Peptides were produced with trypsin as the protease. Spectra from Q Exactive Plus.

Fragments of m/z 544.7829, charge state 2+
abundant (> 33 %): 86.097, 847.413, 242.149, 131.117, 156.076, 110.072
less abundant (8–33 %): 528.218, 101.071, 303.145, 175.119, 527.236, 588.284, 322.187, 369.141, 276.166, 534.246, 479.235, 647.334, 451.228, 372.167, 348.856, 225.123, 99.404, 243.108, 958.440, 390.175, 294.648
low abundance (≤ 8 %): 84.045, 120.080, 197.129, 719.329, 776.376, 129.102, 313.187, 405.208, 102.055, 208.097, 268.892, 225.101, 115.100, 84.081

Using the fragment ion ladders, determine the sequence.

Neutral mass 1087.551 Da (precursor m/z 544.7829, 2+).

From the C-terminus, the y series, with water plus one proton (19.018) as its origin:
y1 175.119: +156.101 = R
y2 276.166: +101.047 = T
y3 405.208: +129.042 = E
y4 534.246: +129.038 = E
y5 647.334: +113.088 = L/I
y6 776.376: +129.042 = E
y7 847.413: +71.037 = A
Gap from the last y ion to MH+: 241.15 = a gap that fits L/I + Q (order open)

Series: b; read from: N-terminus; start: a proton (1.007):
b2 242.149: +241.142 = a gap that fits L/I + Q (order open)
b3 313.187: +71.038 = A

Together the steps give {241.142}AELEETR, with each open stretch written as its mass. L stands for leucine or isoleucine, which have the same mass.

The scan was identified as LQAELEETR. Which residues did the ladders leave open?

Gap 241.142 -> LQ (241.143)
The whole peptide comes to 1087.551 Da, against 1087.551 measured.

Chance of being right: 99%
Annotated peaks: {"y1": 175.119, "y2": 276.166, "y3": 405.208, "y4": 534.246, "y5": 647.334, "y6": 776.376, "y7": 847.413, "b2": 242.149, "b3": 313.187, "y8-NH3": 958.440, "y8-H2O++": 479.235, "b2-NH3": 225.123, "imm E-H2O": 84.045, "imm L/I": 86.097, "imm Q": 101.071, "imm E": 102.055}